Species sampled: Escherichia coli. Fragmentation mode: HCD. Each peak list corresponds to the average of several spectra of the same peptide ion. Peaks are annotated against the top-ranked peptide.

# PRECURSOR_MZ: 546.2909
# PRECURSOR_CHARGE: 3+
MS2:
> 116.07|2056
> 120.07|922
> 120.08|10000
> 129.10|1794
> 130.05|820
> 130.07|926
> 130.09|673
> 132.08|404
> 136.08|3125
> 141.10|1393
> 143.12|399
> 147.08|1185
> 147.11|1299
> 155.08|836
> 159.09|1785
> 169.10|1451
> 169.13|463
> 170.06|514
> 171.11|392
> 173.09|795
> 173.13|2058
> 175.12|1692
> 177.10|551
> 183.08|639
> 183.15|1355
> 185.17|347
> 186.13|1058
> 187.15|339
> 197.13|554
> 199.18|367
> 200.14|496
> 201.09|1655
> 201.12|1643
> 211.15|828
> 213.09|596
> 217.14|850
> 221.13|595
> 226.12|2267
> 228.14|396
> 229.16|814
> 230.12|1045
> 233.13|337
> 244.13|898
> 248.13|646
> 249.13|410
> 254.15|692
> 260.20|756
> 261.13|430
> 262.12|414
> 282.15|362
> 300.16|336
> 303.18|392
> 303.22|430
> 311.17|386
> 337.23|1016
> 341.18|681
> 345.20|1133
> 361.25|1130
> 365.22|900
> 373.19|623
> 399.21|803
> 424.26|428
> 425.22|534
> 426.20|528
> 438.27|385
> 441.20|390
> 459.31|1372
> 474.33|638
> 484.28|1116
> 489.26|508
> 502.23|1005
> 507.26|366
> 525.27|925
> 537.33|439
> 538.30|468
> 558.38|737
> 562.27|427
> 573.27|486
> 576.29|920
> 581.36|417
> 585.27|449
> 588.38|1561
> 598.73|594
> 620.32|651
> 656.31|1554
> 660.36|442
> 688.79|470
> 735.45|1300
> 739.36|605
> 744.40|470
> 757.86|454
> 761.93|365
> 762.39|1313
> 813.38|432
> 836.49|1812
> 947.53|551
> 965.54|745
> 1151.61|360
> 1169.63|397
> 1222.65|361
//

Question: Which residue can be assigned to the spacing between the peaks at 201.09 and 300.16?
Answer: The spacing of 99.07 matches valine (V), whose residue mass is 99.07.

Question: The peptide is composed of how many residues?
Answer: Number of residues: 15.

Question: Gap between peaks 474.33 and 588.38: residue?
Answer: It works out to 114.05, which fits asparagine (N) (residue mass 114.04).

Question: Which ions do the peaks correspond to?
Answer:
120.08: imm. F
129.10: y1-H2O
130.09: y1-NH3
147.11: y1
173.09: a2
183.08: b2-H2O
201.09: b2
226.12: int PAG
229.16: y4-NH3++
260.20: y2
282.15: b3-H2O
300.16: b3
361.25: y3
373.19: int PAGF
474.33: y4
502.23: int PAGFE
507.26: b6-H2O
525.27: b6
588.38: y5
660.36: y12-H2O++
836.49: y7
947.53: y8-H2O
965.54: y8
1151.61: y10-H2O
1169.63: y10
1222.65: y11-H2O

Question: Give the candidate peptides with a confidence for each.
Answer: EAVPAGFETFNLTLK
P(correct): 0.99
Close rivals: none close